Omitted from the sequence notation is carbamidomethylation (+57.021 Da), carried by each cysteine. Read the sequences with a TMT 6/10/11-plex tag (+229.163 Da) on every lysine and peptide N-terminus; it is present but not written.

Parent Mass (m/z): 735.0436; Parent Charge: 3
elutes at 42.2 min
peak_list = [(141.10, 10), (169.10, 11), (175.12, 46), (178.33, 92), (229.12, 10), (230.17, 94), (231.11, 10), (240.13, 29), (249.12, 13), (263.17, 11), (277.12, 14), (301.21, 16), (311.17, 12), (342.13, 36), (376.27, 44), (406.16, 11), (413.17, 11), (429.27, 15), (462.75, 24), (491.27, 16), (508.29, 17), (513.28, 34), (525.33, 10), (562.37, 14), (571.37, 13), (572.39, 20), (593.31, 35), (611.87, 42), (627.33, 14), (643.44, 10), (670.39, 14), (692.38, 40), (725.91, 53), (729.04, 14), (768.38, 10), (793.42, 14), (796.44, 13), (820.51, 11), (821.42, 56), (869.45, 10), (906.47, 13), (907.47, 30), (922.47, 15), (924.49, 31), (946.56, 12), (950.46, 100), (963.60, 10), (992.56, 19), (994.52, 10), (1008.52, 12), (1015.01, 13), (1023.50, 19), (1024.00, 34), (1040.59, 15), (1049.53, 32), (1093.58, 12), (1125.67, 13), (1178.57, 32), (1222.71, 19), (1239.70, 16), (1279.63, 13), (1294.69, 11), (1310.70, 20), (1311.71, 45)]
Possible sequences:
1. SFEVEEVETPNSTPPRR (99%)
Molecular formula: C92[13C]4H152N25[15N]O33; Precursor error: -1.4 ppm; Share of listed intensity explained: 44%; Precursor neutral mass: 2202.109 Da
Peak identities:
m/z 175.12: y1
m/z 230.17: tag ion
m/z 263.17: y4++
m/z 462.75: y8++
m/z 508.29: y4-NH3
m/z 513.28: y9++
m/z 525.33: y4
m/z 593.31: b3
m/z 627.33: y11++
m/z 692.38: b4
m/z 729.04: precursor-H2O+++
m/z 821.42: b5
m/z 907.47: y8-NH3
m/z 922.47: a6
m/z 924.49: y8
m/z 950.46: b6
m/z 1008.52: y9-NH3
m/z 1015.01: b16++
m/z 1049.53: b7
m/z 1178.57: b8
m/z 1279.63: b9

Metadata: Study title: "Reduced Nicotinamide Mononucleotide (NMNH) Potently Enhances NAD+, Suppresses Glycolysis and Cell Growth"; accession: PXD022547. The sample is from Homo sapiens. Conditions of this sample: material: cultured cells. Digestion was done with trypsin. Spectra were recorded on Orbitrap Fusion Lumos using HCD fragmentation.